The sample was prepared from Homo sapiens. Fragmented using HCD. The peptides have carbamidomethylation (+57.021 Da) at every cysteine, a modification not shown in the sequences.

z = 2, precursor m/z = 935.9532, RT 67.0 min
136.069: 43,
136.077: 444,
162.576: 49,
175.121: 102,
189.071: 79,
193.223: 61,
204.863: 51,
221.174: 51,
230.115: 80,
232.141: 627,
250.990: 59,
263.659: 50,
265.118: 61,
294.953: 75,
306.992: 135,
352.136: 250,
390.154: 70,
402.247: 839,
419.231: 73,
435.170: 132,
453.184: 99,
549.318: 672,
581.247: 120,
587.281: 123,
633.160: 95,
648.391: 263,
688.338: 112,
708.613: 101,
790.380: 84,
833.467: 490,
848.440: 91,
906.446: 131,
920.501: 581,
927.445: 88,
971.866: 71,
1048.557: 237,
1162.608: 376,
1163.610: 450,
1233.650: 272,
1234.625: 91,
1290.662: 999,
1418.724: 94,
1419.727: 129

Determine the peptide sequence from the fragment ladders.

Given a precursor m/z of 935.9532 and a charge of 2+, the neutral mass equals 1869.892 Da.

y series from the C-terminal end, starting value H2O + H+ (19.018):
y1 175.121: +156.103 = R
y2 232.141: +57.020 = G
y4 402.247: +170.106 = a gap that fits A + V, or G + L/I (order open)
y5 549.318: +147.071 = F
y6 648.391: +99.073 = V
y8 833.467: +185.076 = a gap that fits A + N, or G + Q (order open)
y9 920.501: +87.034 = S
y10 1048.557: +128.056 = Q
y11 1162.608: +114.051 = N
y12 1233.650: +71.042 = A
y13 1290.662: +57.012 = G
y14 1418.724: +128.062 = Q
MH+ minus the last y ion: 452.18 = unidentified residues

b series from the N-terminal end, starting value H+ (1.007):
b2 189.071: +188.064 = a gap that fits G + M, or S + T (order open)
b3 352.136: +163.065 = Y
b4 453.184: +101.048 = T
b5 581.247: +128.063 = Q

Reading, N- to C-terminus: [188.064]YTQGANQS[185.076]VF[170.106]GR (unresolved stretches are given as masses).

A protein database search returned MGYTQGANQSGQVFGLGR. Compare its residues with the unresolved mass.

188.064 Da is MG, whose residues add up to 188.062.
185.076 Da is GQ, whose residues add up to 185.080.
170.106 Da is GL, whose residues add up to 170.106.
Total: 1869.879 Da calculated, 1869.892 Da from the precursor.

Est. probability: 99%
Annotated peaks:
  175.121 y1+
  232.141 y2+
  402.247 y4+
  549.318 y5+
  648.391 y6+
  833.467 y8+
  920.501 y9+
  1048.557 y10+
  1162.608 y11+
  1233.650 y12+
  1290.662 y13+
  1418.724 y14+
  189.071 b2+
  352.136 b3+
  453.184 b4+
  581.247 b5+
  435.170 b4-H2O+
  927.445 p-NH3++
  230.115 internal TQ
  265.118 internal YT
  136.077 immonium Y
  1163.610 y11+ isotope
  1419.727 y14+ isotope